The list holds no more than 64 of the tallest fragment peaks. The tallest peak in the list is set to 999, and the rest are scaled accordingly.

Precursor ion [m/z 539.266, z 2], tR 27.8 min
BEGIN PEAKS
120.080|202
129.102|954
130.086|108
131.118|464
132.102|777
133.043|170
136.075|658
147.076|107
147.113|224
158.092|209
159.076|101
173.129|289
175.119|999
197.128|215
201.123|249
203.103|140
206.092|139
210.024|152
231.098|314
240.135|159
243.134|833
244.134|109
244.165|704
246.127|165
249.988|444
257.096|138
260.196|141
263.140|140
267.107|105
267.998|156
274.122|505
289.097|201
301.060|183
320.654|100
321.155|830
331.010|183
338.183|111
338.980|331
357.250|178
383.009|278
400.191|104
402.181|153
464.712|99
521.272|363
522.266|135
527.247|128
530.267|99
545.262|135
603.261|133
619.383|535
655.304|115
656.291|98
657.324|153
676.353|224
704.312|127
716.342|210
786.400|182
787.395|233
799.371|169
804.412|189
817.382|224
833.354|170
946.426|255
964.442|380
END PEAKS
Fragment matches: 132.102 is y1 | 133.043 is C(cam) immonium | 243.134 is y2-H2O | 246.127 is a2 | 274.122 is b2 | 400.191 is b7-H2O(2+) | 402.181 is b3 | 464.712 is b8-H2O(2+) | 676.353 is y6 | 716.342 is b6 | 786.400 is y7-H2O | 787.395 is y7-NH3 | 799.371 is b7-H2O | 804.412 is y7 | 817.382 is b7 | 946.426 is b8 | 964.442 is y8
Assignment: IC(cam)QKDATEL
Estimated confidence: secure, 99%
PTMs: carbamidomethylation on C2
Monoisotopic mass: 1076.5172 Da
Bond coverage: 6 of 8
Order not fixed by the main ion series: K4-A6

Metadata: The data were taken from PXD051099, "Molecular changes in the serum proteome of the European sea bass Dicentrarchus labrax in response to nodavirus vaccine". Sample from Dicentrarchus labrax. Experimental condition: material: blood serum. The enzyme used for digestion was trypsin. Tandem mass spectra were obtained on Orbitrap Exploris 480.